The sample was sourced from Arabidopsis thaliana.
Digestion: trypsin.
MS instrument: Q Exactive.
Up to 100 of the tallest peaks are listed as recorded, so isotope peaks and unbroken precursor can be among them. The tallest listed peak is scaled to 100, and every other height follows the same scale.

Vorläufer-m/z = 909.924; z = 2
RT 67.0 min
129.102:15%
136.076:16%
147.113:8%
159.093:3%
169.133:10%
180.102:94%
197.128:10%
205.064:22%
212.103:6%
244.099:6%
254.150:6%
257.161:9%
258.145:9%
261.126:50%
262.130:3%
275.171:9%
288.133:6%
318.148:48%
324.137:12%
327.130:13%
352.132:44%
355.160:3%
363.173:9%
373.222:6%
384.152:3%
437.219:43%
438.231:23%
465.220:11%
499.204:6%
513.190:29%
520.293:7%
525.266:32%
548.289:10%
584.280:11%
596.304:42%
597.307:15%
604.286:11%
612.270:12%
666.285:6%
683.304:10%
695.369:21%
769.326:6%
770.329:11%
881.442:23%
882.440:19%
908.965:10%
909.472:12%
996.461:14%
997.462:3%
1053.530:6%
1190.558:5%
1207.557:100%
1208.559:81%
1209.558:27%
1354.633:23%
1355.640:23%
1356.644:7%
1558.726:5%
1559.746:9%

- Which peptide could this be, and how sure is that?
  1. LM(ox)GFFPNDGEVASYQK, very strong

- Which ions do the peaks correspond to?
  y1-H2O = 129.102, immonium Y = 136.076, y1 = 147.113, b2-CH4SO = 197.128, int(M(ox)G) = 205.064, int(PN) = 212.103, b3-CH4SO = 254.150, y2-H2O = 257.161, y2-NH3 = 258.145, b2 = 261.126, b2 isotope = 262.130, y2 = 275.171, b3 = 318.148, int(PND) = 327.130, int(M(ox)GF) = 352.132, int(PNDG) = 384.152, a4 = 437.219, y3 = 438.231, b4 = 465.220, int(M(ox)GFF) = 499.204, int(PNDGE) = 513.190, y4 = 525.266, b5-CH4SO = 548.289, y5 = 596.304, y5 isotope = 597.307, y11++ = 604.286, y6 = 695.369, y8 = 881.442, y8 isotope = 882.440, y9 = 996.461, y9 isotope = 997.462, y11 = 1207.557, y11 isotope = 1208.559, y11 2nd isotope = 1209.558, y12 = 1354.633, y12 isotope = 1355.640, y12 2nd isotope = 1356.644, y14 = 1558.726

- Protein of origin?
  (thale cress) hypothetical protein (AT9943_LOCUS15790, A0A7G2EYR3), residues 200 to 215; the same sequence is also encoded elsewhere (other genes: 2).

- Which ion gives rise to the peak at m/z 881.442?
  m/z 881.442 = y8; the last 8 residues (GEVASYQK), charge 1+.